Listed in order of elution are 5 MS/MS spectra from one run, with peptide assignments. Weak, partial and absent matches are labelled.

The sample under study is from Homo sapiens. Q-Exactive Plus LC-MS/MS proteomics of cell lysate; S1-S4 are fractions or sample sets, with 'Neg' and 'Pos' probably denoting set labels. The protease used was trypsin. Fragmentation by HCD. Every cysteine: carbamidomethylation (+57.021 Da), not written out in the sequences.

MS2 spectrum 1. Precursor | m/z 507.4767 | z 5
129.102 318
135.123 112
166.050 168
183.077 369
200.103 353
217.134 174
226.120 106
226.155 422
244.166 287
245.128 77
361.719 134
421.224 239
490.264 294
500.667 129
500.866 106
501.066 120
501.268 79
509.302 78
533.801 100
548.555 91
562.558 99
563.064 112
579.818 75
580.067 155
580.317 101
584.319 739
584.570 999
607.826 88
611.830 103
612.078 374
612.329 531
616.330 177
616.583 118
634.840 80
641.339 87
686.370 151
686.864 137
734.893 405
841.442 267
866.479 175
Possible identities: {"AQSGPVRSGPKPFSAPKPQTSPSPK": 0.90}
Mods: none | Precursor error: +0.9 ppm | Intensity explained: 47% | Taxon: Homo sapiens
Identified fragments:
129.102 318 y1-H2O+
135.123 112 ?
166.050 168 ?
183.077 369 b2-NH3+
200.103 353 b2+
217.134 174 ?
226.120 106 ?
226.155 422 y2-H2O+
244.166 287 y2+
245.128 77 ?
361.719 134 ?
421.224 239 y8++
490.264 294 y14+++
500.667 129 ?
500.866 106 ?
501.066 120 ?
501.268 79 ?
509.302 78 ?
533.801 100 y10++
548.555 91 ?
562.558 99 ?
563.064 112 ?
579.818 75 ?
580.067 155 ?
580.317 101 ?
584.319 739 y17+++
584.570 999 ?
607.826 88 ?
611.830 103 ?
612.078 374 ?
612.329 531 ?
616.330 177 y6+
616.583 118 ?
634.840 80 ?
641.339 87 ?
686.370 151 y13++
686.864 137 ?
734.893 405 y14++
841.442 267 y8+
866.479 175 ?

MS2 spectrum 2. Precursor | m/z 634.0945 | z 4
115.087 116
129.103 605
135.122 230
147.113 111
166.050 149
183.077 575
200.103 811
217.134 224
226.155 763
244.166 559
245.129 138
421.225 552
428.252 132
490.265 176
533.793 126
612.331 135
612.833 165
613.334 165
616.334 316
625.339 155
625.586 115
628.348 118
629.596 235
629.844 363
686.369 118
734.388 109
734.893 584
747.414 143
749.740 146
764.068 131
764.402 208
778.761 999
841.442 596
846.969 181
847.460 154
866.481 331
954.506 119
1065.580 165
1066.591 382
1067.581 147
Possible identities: {"AQSGPVRSGPKPFSAPKPQTSPSPK": 0.99}
Mods: none | Precursor error: +1.6 ppm | Intensity explained: 86% | Taxon: Homo sapiens
Identified fragments:
115.087 116 ?
129.103 605 y1-H2O+
135.122 230 ?
147.113 111 y1+
166.050 149 ?
183.077 575 b2-NH3+
200.103 811 b2+
217.134 224 PF-CO internal
226.155 763 y2-H2O+
244.166 559 y2+
245.129 138 PF internal
421.225 552 y8++
428.252 132 y4+
490.265 176 y14+++
533.793 126 y10++
612.331 135 ?
612.833 165 y12++
613.334 165 y18+++
616.334 316 y6+
625.339 155 ?
625.586 115 ?
628.348 118 PKPFSA internal
629.596 235 parent-H2O++++
629.844 363 parent-NH3++++
686.369 118 y13++
734.388 109 b15++
734.893 584 y14++
747.414 143 ?
749.740 146 y22+++
764.068 131 b23+++
764.402 208 b23+++ isotope
778.761 999 y23+++
841.442 596 y8+
846.969 181 b17++
847.460 154 y16++
866.481 331 ?
954.506 119 ?
1065.580 165 b11+
1066.591 382 y10+
1067.581 147 ?

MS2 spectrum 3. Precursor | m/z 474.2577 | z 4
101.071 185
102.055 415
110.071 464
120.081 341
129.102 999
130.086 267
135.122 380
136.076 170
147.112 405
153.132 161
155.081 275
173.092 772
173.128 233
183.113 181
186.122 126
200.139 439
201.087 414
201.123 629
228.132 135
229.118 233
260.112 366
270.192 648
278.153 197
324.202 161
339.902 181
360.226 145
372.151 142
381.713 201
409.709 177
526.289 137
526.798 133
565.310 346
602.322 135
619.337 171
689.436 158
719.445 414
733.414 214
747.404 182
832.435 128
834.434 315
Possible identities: {"AEVEGKDLPEHAVLKMK": 0.90}
Mods: none | Precursor error: -0.7 ppm | Intensity explained: 41% | Taxon: Homo sapiens
Identified fragments:
101.071 185 ?
102.055 415 immonium E
110.071 464 immonium H
120.081 341 ?
129.102 999 y1-H2O+
130.086 267 y1-NH3+
135.122 380 ?
136.076 170 ?
147.112 405 y1+
153.132 161 ?
155.081 275 ?
173.092 772 a2+
173.128 233 ?
183.113 181 ?
186.122 126 ?
200.139 439 ?
201.087 414 b2+
201.123 629 ?
228.132 135 ?
229.118 233 ?
260.112 366 ?
270.192 648 ?
278.153 197 y2+
324.202 161 ?
339.902 181 ?
360.226 145 ?
372.151 142 ?
381.713 201 ?
409.709 177 ?
526.289 137 ?
526.798 133 y9++
565.310 346 y15+++
602.322 135 ?
619.337 171 ?
689.436 158 y6+
719.445 414 ?
733.414 214 y13++
747.404 182 ?
832.435 128 ?
834.434 315 ?

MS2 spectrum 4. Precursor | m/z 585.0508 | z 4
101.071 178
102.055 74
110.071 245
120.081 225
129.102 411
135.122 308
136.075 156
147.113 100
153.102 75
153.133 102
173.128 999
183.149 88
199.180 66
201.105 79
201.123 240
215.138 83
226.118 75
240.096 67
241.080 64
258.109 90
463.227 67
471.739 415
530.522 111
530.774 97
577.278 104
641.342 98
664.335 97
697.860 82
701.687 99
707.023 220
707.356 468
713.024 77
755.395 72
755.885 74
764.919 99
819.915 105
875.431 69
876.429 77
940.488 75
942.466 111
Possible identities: {"SIQEIQELDKDDESLRKYK": 0.90}
Mods: none | Precursor error: -5.1 ppm | Intensity explained: 42% | Taxon: Homo sapiens
Identified fragments:
101.071 178 immonium Q
102.055 74 immonium E
110.071 245 ?
120.081 225 ?
129.102 411 y1-H2O+
135.122 308 ?
136.075 156 immonium Y
147.113 100 y1+
153.102 75 ?
153.133 102 ?
173.128 999 a2+
183.149 88 ?
199.180 66 ?
201.105 79 ?
201.123 240 b2+
215.138 83 ?
226.118 75 ?
240.096 67 ?
241.080 64 ?
258.109 90 ?
463.227 67 ?
471.739 415 ?
530.522 111 ?
530.774 97 ?
577.278 104 ?
641.342 98 y10++
664.335 97 ?
697.860 82 ?
701.687 99 ?
707.023 220 ?
707.356 468 ?
713.024 77 y17+++
755.395 72 y12++
755.885 74 ?
764.919 99 ?
819.915 105 y13++
875.431 69 y14-NH3++
876.429 77 ?
940.488 75 y15++
942.466 111 ?

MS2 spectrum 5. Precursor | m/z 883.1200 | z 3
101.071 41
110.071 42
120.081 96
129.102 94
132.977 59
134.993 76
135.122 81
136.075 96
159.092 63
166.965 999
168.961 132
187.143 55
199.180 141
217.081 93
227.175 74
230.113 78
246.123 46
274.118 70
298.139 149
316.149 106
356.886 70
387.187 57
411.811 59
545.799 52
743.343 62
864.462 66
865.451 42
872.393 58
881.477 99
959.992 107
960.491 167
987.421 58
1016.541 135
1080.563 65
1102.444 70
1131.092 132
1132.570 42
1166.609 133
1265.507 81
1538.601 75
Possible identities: {"DTVATQLSEAVDATRGAVQSGVDKTK": 0.60}
Identified fragments:
101.071 41 immonium Q
110.071 42 ?
120.081 96 ?
129.102 94 y1-H2O+
132.977 59 ?
134.993 76 ?
135.122 81 ?
136.075 96 ?
159.092 63 ?
166.965 999 ?
168.961 132 ?
187.143 55 ?
199.180 141 ?
217.081 93 b2+
227.175 74 ?
230.113 78 ?
246.123 46 ?
274.118 70 ?
298.139 149 b3-H2O+
316.149 106 b3+
356.886 70 ?
387.187 57 b4+
411.811 59 ?
545.799 52 ?
743.343 62 ?
864.462 66 ?
865.451 42 ?
872.393 58 ?
881.477 99 ?
959.992 107 y19++
960.491 167 y19++ isotope
987.421 58 ?
1016.541 135 y20++
1080.563 65 y21++
1102.444 70 ?
1131.092 132 y22++
1132.570 42 ?
1166.609 133 y23++
1265.507 81 ?
1538.601 75 ?